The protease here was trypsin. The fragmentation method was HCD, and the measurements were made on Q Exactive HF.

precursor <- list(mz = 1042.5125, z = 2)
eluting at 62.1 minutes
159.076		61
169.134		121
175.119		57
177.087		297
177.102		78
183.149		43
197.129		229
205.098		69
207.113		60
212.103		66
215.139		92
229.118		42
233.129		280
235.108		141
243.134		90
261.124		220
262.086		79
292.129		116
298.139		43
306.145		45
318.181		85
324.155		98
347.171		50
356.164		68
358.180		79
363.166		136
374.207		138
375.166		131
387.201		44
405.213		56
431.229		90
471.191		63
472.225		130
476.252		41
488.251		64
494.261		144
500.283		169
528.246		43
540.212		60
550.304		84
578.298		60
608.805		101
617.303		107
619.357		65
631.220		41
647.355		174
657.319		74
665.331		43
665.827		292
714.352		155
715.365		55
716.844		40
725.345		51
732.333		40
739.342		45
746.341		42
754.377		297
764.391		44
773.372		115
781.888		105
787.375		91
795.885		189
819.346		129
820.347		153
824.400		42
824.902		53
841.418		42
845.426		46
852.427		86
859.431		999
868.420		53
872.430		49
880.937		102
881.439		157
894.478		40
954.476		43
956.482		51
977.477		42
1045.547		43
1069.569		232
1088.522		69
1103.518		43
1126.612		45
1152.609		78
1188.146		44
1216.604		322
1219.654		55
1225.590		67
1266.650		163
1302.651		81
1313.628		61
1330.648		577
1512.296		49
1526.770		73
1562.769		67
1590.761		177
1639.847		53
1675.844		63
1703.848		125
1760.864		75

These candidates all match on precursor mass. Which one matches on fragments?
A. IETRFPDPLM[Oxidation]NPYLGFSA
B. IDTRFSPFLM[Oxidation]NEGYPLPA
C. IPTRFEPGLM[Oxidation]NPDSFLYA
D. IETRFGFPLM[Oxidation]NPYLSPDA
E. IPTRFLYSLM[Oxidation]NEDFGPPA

Choice A, IETRFPDPLM[Oxidation]NPYLGFSA. How many b and y ions match? 25 for A, 1 for B, 0 for C, 3 for D and 3 for E.

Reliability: 99%
Peak labels: 859.431 -> b7; 1330.648 -> b11; 1216.604 -> b10; 177.087 -> y2; 754.377 -> y7; 665.827 -> b11^2+; 233.129 -> int(PY-28); 1069.569 -> b9; 261.124 -> int(PY); 795.885 -> b13^2+; 1590.761 -> b13; 647.355 -> b5; 500.283 -> b4; 1266.650 -> b11-64; 881.439 -> b15^2+ isotope; 714.352 -> b12^2+; 494.261 -> y5; 235.108 -> int(FS); 374.207 -> int(PYL); 363.166 -> y4-18; 375.166 -> int(NPY); 472.225 -> int(PLM[Oxidation]N); 1703.848 -> b14; 292.129 -> int(GFS); 880.937 -> b15^2+; 608.805 -> b10^2+; 324.155 -> y3; 215.139 -> a2; 787.375 -> b13-17^2+; 431.229 -> int(PYLG); 243.134 -> b2; 852.427 -> b14^2+; 318.181 -> int(LGF); 1302.651 -> a11; 262.086 -> int(M[Oxidation]N); 358.180 -> int(PLM[Oxidation]); 177.102 -> int(GF-28); 1152.609 -> b10-64; 1760.864 -> b15; 657.319 -> y6; 1526.770 -> b13-64; 205.098 -> int(GF); 1225.590 -> y11; 1562.769 -> a13; 212.103 -> int(NP); 619.357 -> a5; 488.251 -> int(NPYL); 1675.844 -> a14; 159.076 -> y2-18; 1313.628 -> b11-17; 578.298 -> int(PYLGF); 207.113 -> int(FS-28); 405.213 -> int(LGFS); 1639.847 -> b14-64; 868.420 -> y8; 956.482 -> b8; 872.430 -> b15-17^2+; 306.145 -> y3-18; 387.201 -> int(ETR); 954.476 -> b16^2+; 665.331 -> int(PYLGFS); 841.418 -> b7-18; 476.252 -> y5-18